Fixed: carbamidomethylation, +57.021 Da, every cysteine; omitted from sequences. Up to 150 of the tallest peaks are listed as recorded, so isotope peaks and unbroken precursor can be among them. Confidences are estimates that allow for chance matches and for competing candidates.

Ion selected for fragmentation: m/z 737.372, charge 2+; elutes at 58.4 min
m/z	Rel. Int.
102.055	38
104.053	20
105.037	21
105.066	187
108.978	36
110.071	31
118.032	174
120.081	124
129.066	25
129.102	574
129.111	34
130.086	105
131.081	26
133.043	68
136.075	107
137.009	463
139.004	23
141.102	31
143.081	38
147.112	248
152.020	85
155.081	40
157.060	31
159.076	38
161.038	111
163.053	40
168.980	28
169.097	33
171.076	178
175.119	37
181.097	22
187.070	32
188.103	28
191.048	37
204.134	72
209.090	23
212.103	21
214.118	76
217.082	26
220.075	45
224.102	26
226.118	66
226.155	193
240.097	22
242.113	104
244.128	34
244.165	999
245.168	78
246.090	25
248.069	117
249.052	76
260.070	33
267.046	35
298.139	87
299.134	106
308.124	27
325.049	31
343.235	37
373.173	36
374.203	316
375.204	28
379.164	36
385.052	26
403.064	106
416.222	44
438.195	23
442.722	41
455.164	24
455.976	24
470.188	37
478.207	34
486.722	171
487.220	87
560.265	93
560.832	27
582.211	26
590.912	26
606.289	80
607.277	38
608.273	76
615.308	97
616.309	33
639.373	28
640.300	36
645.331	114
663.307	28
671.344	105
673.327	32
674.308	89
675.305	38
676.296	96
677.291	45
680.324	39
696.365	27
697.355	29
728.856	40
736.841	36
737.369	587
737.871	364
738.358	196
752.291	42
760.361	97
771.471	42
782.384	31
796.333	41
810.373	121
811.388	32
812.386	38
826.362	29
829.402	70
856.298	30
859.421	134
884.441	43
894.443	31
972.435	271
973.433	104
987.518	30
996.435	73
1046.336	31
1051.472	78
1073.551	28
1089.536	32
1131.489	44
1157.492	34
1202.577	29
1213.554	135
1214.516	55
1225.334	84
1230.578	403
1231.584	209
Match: KDENKVDGMNVPK - 99%
Modified residues: none; Elemental formula: C61H104N18O22S; Calculated mass: 1472.7293 Da; Matched intensity: 44%; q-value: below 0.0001; Protein: Eukaryotic translation initiation factor 4B (EIF4B, I0FPS4)
Peak identities: 102.06: imm E, 104.05: imm M, 129.10: y1-H2O, 130.09: y1-NH3, 147.11: y1, 226.12: b2-H2O, 226.16: y2-H2O, 244.13: b2, 244.17: y2, 245.17: y2 iso1, 343.24: y3, 373.17: b3, 470.19: b4-NH3, 607.28: b11-NH3(2+), 615.31: b5, 616.31: b5 iso1, 645.33: y6, 673.33: y12(2+), 696.37: b6-H2O, 697.36: b6-NH3, 728.86: precursor-NH3(2+), 737.37: precursor(2+), 737.87: precursor(2+) iso1, 760.36: y7, 811.39: b7-H2O, 812.39: b7-NH3, 829.40: b7, 859.42: y8, 987.52: y9, 1131.49: b10, 1202.58: a11, 1213.55: b11-NH3, 1230.58: b11, 1231.58: b11 iso1

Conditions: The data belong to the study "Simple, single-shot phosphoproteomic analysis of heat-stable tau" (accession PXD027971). Organisms in this study: Macaca mulatta and Rattus norvegicus. Conditions of this sample: material: dorsolateral prefrontal cortex; time: 15.5 years of age; age group: young; extract: heat-stable fraction, total lysate (unenriched). Enzyme used for proteolysis: trypsin. Recorded on Q Exactive.